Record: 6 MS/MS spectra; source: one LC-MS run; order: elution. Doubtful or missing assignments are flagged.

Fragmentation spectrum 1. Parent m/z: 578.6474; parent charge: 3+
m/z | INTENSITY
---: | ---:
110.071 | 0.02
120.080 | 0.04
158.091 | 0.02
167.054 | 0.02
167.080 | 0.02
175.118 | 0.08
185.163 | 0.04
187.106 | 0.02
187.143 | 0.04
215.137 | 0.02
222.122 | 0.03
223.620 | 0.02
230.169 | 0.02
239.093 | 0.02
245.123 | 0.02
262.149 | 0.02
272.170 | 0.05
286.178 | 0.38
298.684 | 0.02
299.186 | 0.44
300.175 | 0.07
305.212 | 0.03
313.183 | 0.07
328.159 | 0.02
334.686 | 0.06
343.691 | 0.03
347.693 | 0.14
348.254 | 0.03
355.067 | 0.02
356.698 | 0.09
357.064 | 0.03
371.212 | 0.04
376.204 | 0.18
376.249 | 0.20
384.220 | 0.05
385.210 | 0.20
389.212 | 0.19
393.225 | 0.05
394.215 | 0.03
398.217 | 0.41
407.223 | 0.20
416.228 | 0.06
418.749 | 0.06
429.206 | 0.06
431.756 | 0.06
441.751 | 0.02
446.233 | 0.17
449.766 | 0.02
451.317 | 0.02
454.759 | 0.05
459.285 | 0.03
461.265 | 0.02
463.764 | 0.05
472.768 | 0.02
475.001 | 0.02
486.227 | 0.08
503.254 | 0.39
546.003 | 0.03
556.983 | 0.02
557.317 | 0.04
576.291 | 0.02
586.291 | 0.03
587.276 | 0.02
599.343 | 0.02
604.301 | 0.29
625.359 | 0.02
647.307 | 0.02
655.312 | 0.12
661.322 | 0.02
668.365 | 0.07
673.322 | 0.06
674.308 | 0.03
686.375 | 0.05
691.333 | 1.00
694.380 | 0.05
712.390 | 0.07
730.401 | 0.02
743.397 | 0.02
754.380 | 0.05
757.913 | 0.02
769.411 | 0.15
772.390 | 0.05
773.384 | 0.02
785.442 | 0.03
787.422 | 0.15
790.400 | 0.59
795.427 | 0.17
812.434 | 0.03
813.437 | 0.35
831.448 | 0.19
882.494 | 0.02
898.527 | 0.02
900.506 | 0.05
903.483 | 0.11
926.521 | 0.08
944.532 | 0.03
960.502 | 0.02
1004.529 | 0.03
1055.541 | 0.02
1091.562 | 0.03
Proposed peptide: unknown
Precursor neutral mass: 1732.920 Da

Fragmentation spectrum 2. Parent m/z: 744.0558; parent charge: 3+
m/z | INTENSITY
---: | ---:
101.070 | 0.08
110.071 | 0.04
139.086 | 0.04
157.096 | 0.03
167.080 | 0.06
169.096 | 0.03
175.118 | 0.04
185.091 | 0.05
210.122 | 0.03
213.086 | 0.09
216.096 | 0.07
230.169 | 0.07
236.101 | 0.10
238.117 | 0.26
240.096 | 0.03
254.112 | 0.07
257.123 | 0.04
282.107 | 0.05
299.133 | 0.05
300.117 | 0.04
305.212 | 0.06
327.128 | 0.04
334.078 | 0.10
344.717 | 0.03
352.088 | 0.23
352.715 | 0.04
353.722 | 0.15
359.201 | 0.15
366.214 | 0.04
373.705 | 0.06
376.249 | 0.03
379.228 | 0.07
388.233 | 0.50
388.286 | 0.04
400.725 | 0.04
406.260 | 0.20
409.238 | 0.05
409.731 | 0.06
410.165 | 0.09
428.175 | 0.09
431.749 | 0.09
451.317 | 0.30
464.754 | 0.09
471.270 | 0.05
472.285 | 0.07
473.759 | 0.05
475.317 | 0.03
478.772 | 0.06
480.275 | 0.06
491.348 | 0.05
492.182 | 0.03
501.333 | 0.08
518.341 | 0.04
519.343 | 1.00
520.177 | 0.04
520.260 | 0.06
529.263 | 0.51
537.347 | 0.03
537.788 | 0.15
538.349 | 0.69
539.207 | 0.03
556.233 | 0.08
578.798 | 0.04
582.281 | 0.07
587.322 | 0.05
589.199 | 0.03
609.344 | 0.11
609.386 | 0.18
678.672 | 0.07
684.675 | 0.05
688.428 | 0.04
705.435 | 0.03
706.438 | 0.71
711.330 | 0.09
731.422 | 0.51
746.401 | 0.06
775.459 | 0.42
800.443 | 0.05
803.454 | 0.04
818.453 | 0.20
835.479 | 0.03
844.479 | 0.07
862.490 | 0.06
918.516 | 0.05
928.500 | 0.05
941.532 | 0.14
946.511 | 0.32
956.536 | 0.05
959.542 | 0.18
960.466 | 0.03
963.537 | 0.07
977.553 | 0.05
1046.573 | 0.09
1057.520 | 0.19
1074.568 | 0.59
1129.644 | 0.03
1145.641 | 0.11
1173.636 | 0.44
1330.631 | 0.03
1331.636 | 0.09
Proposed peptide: (tmtpro)-TLPDSQQVPSS(ph)PASK(tmtpro)
Confidence: 98%
Monoisotopic mass: 2229.1539 Da
Precursor error: -3.7 ppm
Precursor neutral mass: 2229.146 Da
Matched peaks: 101.07: Imm-Q, 157.10: int(PS-CO), 167.08: int(PS-H2O), 169.10: int(PA), 185.09: int(PS), 213.09: int(PD), 216.10: int(SQ), 257.12: int(QQ), 282.11: int(PDS-H2O), 300.12: int(PDS), 305.21: cleaved tag, 334.08: int(PSS(ph)-H2O), 344.72: y4-H2O++, 352.09: int(PSS(ph)), 353.72: y4++, 388.23: y5-H3PO4++, 406.26: b1+, 428.18: int(PDSQ), 431.75: y6-H3PO4++, 451.32: y1+, 480.28: y7-H3PO4++, 491.35: a2+, 501.33: b2-H2O+, 519.34: b2+, 520.18: int(PSS(ph)PA), 520.26: y7-H2O++, 529.26: y7++, 538.35: y2+, 556.23: int(PDSQQ), 578.80: y8++, 609.39: y3+, 688.43: y4-H2O+, 706.44: y4+, 731.42: b4+, 775.46: y5-H3PO4+, 800.44: b5-H2O+, 818.45: b5+, 862.49: y6-H3PO4+, 918.52: a6+, 928.50: b6-H2O+, 946.51: b6+, 959.54: y7-H3PO4+, 960.47: y6+, 1046.57: a7+, 1057.52: y7+, 1074.57: b7+, 1145.64: a8+, 1173.64: b8+

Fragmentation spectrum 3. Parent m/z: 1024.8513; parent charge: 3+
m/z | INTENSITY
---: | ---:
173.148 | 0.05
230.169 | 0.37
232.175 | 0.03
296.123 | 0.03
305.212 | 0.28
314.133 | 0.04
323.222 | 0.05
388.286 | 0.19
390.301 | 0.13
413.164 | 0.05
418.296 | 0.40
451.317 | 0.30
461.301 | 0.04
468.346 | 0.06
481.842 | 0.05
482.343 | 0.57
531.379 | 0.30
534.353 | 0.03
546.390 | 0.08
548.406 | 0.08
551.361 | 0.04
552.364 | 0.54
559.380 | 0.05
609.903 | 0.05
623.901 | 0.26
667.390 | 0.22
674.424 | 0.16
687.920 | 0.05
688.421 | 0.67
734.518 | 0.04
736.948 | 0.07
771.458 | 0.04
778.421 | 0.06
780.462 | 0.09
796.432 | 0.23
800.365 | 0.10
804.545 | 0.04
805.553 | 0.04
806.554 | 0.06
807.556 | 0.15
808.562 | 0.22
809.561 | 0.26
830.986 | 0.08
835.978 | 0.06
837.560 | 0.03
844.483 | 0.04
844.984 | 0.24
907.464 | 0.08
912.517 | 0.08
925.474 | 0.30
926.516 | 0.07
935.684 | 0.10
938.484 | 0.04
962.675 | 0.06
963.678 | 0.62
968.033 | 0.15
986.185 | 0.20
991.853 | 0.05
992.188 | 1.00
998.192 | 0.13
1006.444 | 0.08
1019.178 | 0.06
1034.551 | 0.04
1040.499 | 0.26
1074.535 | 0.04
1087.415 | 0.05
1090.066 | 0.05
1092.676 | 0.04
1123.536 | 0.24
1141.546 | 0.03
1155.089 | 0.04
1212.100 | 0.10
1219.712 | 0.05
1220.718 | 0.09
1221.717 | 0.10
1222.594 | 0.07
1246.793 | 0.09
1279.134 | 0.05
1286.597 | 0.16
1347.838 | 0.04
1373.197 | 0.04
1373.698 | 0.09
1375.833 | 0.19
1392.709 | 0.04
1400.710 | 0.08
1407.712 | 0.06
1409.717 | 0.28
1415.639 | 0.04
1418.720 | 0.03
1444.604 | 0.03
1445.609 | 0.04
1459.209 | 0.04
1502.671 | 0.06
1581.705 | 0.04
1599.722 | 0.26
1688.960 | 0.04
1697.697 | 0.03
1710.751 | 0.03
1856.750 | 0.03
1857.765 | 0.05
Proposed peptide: (tmtpro)-LLK(tmtpro)PGEEPSEYT(ph)DEEDTK(tmtpro)
Confidence: 98%
Monoisotopic mass: 3071.5409 Da
Precursor error: -2.9 ppm
Precursor neutral mass: 3071.532 Da
Matched peaks: 296.12: int(EPS-H2O), 305.21: cleaved tag, 314.13: int(EPS), 390.30: a1+, 413.16: int(PGEE), 418.30: b1+, 451.32: y1+, 482.34: b3++, 531.38: b2+, 534.35: y2-H2O+, 546.39: int(LK(tmtpro)), 552.36: y2+, 559.38: b5++, 623.90: b6++, 667.39: y3+, 688.42: b7++, 736.95: b8++, 771.46: b9-H2O++, 778.42: y4-H2O+, 780.46: b9++, 796.43: y4+, 800.37: y11-H3PO4++, 835.98: b10-H2O++, 844.98: b10++, 907.46: y5-H2O+, 925.47: y5+, 926.52: b11++, 935.68: a3+, 963.68: b3+, 968.03: b12-H3PO4++, 992.19: prec-H3PO4+++, 1006.44: y15-H3PO4++, 1019.18: prec-NH3+++, 1040.50: y6+, 1074.54: b13++, 1090.07: b14-H3PO4++, 1123.54: y7-H3PO4+, 1212.10: b16-H3PO4++, 1222.59: y16-H3PO4++, 1246.79: b6+, 1279.13: y17-H3PO4++, 1286.60: y8-H3PO4+, 1347.84: a7+, 1375.83: b7+, 1415.64: y9-H3PO4+, 1502.67: y10-H3PO4+, 1599.72: y11-H3PO4+, 1688.96: b10+, 1697.70: y11+

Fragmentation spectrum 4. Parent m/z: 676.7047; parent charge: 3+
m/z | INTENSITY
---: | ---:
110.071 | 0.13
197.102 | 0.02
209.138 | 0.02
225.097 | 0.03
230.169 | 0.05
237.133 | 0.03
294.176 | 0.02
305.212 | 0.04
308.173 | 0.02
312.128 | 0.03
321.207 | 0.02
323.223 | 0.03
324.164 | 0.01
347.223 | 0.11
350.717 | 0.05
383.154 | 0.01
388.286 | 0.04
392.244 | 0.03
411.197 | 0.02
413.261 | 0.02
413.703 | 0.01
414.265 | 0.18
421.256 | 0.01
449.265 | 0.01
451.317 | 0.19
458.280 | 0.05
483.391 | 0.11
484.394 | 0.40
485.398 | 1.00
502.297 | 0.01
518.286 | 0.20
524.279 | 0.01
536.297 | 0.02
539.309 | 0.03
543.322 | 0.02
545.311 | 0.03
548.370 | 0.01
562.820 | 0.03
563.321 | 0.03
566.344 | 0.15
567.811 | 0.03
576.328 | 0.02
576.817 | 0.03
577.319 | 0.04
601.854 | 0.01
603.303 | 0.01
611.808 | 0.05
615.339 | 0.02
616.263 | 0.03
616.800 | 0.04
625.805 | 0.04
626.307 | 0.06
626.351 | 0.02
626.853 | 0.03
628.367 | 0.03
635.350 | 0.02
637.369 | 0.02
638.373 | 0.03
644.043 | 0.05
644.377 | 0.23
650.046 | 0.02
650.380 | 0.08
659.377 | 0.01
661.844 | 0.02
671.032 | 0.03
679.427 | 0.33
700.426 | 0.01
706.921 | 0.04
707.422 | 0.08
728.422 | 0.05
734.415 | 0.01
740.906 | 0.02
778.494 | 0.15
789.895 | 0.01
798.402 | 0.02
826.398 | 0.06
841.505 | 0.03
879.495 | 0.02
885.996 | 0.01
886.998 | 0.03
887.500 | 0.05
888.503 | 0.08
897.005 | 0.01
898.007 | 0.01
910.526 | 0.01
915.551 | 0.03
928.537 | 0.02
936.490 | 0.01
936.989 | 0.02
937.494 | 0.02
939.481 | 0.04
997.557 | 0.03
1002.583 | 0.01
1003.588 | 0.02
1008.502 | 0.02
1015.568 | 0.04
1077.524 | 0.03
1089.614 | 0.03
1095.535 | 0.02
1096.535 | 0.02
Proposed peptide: (tmtpro)-SGS(ph)PLLSSHVLDK(tmtpro)
Confidence: 99%
Monoisotopic mass: 2027.0950 Da
Precursor error: -1.3 ppm
Precursor neutral mass: 2027.092 Da
Matched peaks: 110.07: Imm-H, 305.21: cleaved tag, 312.13: int(SSH), 324.16: int(SHV), 392.24: b1+, 411.20: int(SSHV), 449.27: b2+, 451.32: y1+, 458.28: y5++, 518.29: b3-H3PO4+, 545.31: y7++, 566.34: y2+, 576.82: b9-H3PO4++, 577.32: b9-H3PO4++ isotope, 601.85: y8++, 615.34: b4-H3PO4+, 616.26: b3+, 616.80: b9-H2O++, 625.81: b9++, 626.31: b9++ isotope, 626.35: b10-H3PO4++, 626.85: b10-H3PO4++ isotope, 635.35: int(PLLSSH), 644.04: prec-H3PO4+++, 671.03: prec-NH3+++, 679.43: y3+, 706.92: y10++, 728.42: b5-H3PO4+, 778.49: y4+, 798.40: a5+, 826.40: b5+, 841.51: b6-H3PO4+, 915.55: y5+, 928.54: b7-H3PO4+, 939.48: b6+, 1002.58: y6+, 1003.59: y6+ isotope, 1008.50: b7-H2O+, 1015.57: b8-H3PO4+, 1089.61: y7+, 1095.54: b8-H2O+, 1096.54: b8-H2O+ isotope

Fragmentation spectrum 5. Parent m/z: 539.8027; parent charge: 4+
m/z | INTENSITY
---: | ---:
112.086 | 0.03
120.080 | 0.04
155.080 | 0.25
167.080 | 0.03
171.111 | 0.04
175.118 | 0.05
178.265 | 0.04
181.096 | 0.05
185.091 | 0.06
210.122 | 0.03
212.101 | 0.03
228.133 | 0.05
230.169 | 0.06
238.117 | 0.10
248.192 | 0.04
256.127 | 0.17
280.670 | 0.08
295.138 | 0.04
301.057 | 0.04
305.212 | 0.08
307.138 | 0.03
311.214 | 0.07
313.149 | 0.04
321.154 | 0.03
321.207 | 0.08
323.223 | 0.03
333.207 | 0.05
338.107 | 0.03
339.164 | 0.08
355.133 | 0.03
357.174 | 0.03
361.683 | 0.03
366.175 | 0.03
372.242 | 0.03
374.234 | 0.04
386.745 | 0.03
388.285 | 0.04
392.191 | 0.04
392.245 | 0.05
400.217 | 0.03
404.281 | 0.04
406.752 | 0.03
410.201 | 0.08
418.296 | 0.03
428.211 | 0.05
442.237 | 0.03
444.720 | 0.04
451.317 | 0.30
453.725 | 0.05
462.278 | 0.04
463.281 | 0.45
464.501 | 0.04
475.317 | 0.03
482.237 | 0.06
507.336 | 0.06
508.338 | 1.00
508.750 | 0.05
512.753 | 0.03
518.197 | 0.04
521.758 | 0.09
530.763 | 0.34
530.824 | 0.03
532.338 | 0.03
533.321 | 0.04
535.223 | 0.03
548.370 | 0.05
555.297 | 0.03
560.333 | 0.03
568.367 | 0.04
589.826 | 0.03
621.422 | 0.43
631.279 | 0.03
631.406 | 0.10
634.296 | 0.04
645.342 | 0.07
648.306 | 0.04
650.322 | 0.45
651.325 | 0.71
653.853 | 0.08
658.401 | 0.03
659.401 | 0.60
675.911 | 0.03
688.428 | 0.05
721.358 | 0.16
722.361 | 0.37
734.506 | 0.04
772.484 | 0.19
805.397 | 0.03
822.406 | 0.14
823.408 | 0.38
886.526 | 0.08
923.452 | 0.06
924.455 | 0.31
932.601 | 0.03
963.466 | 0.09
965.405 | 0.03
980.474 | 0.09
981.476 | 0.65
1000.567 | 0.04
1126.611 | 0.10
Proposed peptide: (tmtpro)-SAPVINNGS(ph)PTILGK(tmtpro)
Confidence: 98%
Monoisotopic mass: 2155.1899 Da
Precursor error: -3.8 ppm
Precursor neutral mass: 2155.182 Da
Matched peaks: 305.21: cleaved tag, 311.21: y3++, 392.25: b1+, 451.32: y1+, 463.28: b2+, 508.34: y2+, 532.34: a3+, 560.33: b3+, 621.42: y3+, 631.41: a4+, 659.40: b4+, 734.51: y4+, 772.48: b5+, 886.53: b6+, 932.60: y6+, 1000.57: b7+, 1126.61: b9-H3PO4+

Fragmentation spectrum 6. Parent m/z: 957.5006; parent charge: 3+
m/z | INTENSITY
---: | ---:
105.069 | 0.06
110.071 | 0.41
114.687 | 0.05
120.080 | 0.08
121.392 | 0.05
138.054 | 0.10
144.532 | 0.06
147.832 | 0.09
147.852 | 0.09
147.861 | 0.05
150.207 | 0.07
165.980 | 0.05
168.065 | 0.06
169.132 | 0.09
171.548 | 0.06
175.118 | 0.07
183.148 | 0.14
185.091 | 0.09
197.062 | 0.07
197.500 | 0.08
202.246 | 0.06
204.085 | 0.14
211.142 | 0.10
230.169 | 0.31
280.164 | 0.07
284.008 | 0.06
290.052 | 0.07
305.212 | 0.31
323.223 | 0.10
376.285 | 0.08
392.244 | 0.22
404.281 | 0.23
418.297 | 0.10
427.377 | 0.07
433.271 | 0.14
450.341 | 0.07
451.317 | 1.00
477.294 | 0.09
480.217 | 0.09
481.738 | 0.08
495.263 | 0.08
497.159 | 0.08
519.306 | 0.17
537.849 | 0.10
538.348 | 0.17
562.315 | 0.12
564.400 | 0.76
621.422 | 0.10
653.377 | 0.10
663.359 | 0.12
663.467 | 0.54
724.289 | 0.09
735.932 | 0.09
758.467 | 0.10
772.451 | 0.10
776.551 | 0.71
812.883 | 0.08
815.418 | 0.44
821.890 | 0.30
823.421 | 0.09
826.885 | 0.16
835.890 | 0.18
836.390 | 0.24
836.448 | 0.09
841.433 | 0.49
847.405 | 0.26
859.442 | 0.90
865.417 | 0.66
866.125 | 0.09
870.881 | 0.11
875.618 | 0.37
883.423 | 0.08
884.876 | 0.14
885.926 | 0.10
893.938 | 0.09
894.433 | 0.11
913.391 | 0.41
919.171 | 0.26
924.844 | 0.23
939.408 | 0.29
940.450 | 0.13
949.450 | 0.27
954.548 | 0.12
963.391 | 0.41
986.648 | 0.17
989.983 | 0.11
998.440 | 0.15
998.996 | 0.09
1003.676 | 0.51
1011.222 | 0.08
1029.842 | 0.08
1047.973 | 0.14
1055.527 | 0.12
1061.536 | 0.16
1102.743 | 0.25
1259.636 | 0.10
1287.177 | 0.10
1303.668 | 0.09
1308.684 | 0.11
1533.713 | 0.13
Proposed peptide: (tmtpro)-STS(ph)TSDPVIEDDHVQVLVLK(tmtpro)
Confidence: 45%
Other candidates: (tmtpro)-ST(ph)STSDPVIEDDHVQVLVLK(tmtpro) (prob. 20%); (tmtpro)-STSTS(ph)DPVIEDDHVQVLVLK(tmtpro) (prob. 15%); (tmtpro)-STST(ph)SDPVIEDDHVQVLVLK(tmtpro) (prob. 15%)
The site of the modification is ambiguous.
Precursor neutral mass: 2869.480 Da
Matched peaks for the first candidate: 110.07: Imm-H, 305.21: cleaved tag, 392.24: b1+, 451.32: y1+, 480.22: int(DHVQ), 497.16: int(EDDH), 562.32: b3-H3PO4+, 564.40: y2+, 663.36: b4-H3PO4+, 663.47: y3+, 776.55: y4+, 835.89: b13-H3PO4++, 836.39: b13-H3PO4++ isotope, 865.42: b6-H3PO4+, 875.62: y5+, 884.88: b13++, 924.84: prec-H3PO4+++, 949.45: b15-H3PO4++, 954.55: y14++, 963.39: b6+, 986.65: y6-NH3+, 998.44: b15++, 1003.68: y6+, 1047.97: b16++, 1055.53: b17-H3PO4++, 1061.54: b8-H3PO4+, 1102.74: y7+, 1303.67: b10-H3PO4+, 1533.71: b12-H3PO4+

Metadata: Phosphoproteomics runs (pSer/pThr/pTyr) of TMT-labelled multiplexed samples, acquired in several TMT batches, each fractionated before LC-MS. Digestion enzyme: trypsin. Fragmentation was done with HCD.